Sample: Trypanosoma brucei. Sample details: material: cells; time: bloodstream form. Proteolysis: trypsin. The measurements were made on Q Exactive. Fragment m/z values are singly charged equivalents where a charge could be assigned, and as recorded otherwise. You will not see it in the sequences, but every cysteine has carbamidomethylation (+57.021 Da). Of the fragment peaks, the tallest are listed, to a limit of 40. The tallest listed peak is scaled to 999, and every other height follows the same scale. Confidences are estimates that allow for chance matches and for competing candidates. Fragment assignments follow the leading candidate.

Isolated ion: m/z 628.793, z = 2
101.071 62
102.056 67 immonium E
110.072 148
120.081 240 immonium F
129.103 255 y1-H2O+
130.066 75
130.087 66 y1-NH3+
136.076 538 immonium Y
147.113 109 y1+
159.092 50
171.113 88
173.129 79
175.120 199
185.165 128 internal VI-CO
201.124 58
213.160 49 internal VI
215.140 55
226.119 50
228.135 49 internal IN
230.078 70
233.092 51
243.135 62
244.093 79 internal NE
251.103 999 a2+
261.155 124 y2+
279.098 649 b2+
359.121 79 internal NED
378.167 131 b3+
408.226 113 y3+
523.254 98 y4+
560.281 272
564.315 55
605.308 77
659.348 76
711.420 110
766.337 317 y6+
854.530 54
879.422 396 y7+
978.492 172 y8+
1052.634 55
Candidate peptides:
1) DYVINEDFNK (prob. 99%)
Formula: C56H81N13O20
Matched intensity: 73%
Bond coverage: 7 of 9
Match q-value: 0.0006
Protein: Protease regulatory ATPase subunit 4 (Tb10.70.3930, Q38BP7)
Species: Trypanosoma brucei
Neutral mass: 1255.571 Da
Stretches of unproven order: D1-Y2, N5-E6